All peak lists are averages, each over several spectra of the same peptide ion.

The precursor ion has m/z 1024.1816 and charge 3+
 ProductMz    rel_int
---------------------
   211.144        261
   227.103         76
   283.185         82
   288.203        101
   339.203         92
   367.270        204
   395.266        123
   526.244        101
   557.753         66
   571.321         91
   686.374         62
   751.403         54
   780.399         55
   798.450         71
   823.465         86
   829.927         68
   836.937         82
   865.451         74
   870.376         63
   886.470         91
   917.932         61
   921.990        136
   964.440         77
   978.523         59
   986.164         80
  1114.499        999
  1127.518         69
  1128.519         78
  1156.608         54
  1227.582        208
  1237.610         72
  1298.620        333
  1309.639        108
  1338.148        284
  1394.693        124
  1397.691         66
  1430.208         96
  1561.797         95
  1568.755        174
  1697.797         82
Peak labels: 526.244 = y4, 870.376 = y7 +NTE, 1114.499 = y9 +PF, 557.753 = y9++, 1227.582 = y10 +L, 1298.620 = y11 +A, 1397.691 = y12 +V, 211.144 = b2 +LP, 395.266 = b4 +AL, 823.465 = b10, 751.403 = b16++, 367.270 = a4, 339.203 = internal PALG
ID: LPALGGSGGLIAIDHEGN[Deamidated]VALPFNTEGMYR 0.90
PTMs: deamidation on N18 | Formula: C136H212N36O43S | Intensity explained: 52% | Bond coverage: 10 of 29 | From protein: Isoaspartyl peptidase (iaaA, P37595) | Position in protein: 268-297 | Species: Escherichia coli | Stretches of unproven order: L1-P2, A3-L4, G5-L10, I11-E16, G17-N18, P22-F23, N24-E26, G27-R30

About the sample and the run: Biological source: Escherichia coli. Ions fragmented via HCD.